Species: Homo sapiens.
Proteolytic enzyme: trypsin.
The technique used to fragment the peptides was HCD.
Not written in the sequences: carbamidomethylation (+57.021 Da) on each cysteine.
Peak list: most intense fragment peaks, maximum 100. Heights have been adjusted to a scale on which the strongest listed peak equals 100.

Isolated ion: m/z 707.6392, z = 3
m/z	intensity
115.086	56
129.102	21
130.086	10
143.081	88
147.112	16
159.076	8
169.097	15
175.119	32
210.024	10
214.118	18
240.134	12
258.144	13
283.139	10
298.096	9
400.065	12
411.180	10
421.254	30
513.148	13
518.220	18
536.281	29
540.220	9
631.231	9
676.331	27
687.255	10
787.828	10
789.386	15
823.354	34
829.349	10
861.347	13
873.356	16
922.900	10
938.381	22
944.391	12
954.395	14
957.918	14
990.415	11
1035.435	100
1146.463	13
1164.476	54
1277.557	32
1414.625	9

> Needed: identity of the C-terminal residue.
That is arginine (R).

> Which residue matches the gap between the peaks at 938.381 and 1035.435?
The step is 97.054; proline (P) has residue mass 97.053 and matches it.

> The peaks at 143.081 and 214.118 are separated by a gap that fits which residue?
The gap amounts to 71.037; the matching residue is alanine (A) at residue mass 71.037.

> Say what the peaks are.
y(1) +R 175.119, y(3) +FV 421.254, y(4) +D 536.281, y(7) +DGD 823.354, y(8) +D 938.381, y(9) +P 1035.435, y(9)^2+ 518.220, y(10) +E 1164.476, y(11) +I 1277.557, y(12) +H 1414.625, y(13)^2+ +C 787.828, y(14)^2+ +M[Oxidation] 861.347, y(16)^2+ +SV 954.395, b(2) +AA 143.081, b(3) +A 214.118, y(10)-18 1146.463, y(14)-64^2+ 829.349, b(4)-18 283.139, a(2) 115.086, internal AS 159.076, internal ASV-18 240.134, internal ASV 258.144, internal CH 298.096, internal CHI 411.180, internal CHIE 540.220

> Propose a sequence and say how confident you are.
AAASVM[Oxidation]CHIEPDDGDDFVR
Estimated probability: 0.99

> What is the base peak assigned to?
m/z 1035.435 is assigned as y(9), that is, the last 9 residues (PDDGDDFVR), charge 1+.